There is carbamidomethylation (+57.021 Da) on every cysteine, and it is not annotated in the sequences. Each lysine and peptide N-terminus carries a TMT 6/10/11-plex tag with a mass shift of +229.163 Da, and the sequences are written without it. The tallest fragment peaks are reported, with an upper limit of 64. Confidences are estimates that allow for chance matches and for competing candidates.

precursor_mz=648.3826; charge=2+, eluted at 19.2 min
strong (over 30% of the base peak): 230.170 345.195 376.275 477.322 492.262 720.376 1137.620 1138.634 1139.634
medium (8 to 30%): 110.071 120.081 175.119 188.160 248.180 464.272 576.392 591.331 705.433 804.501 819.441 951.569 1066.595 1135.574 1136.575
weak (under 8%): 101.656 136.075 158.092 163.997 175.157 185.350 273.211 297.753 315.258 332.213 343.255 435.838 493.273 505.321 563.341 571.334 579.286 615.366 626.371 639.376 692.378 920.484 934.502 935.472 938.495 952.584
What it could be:
1. DFVEVTK (99%)
Mods: only the fixed ones
Elemental formula: C54[13C]8H100N10[15N]2O17
Precursor error: -2.5 ppm
Share of listed intensity explained: 58%
Bonds covered: 6 of 6
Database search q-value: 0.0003
Protein match: Probable transaldolase (fsa, A0A5P6NDR4)
Protein positions: 38-44
Protein's organism: Qipengyuania flava
Observed mass: 1294.751 Da
Peak labels:
- 230.170: whole tag
- 345.195: b(1)
- 720.376: b(4)
- 376.275: y(1)
- 477.322: y(2)
- 492.262: b(2)
- 591.331: b(3)
- 576.392: y(3)
- 705.433: y(4)
- 819.441: b(5)
- 951.569: y(6)
- 464.272: a(2)
- 804.501: y(5)
- 120.081: Imm-F
- 692.378: a(4)
- 639.376: parent-H2O^2
- 920.484: b(6)
- 563.341: a(3)

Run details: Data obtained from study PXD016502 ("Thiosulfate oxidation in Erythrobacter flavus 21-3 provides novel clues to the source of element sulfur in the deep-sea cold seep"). Sample organism: Qipengyuania flava. Recorded for this sample: strain: 21-3; genome: CP032228; material: cells; genotype: wild type; medium: 2216E marine broth in artificial seawater. Digestion protease: trypsin. Mass spectrometer Q Exactive Plus, fragmentation HCD.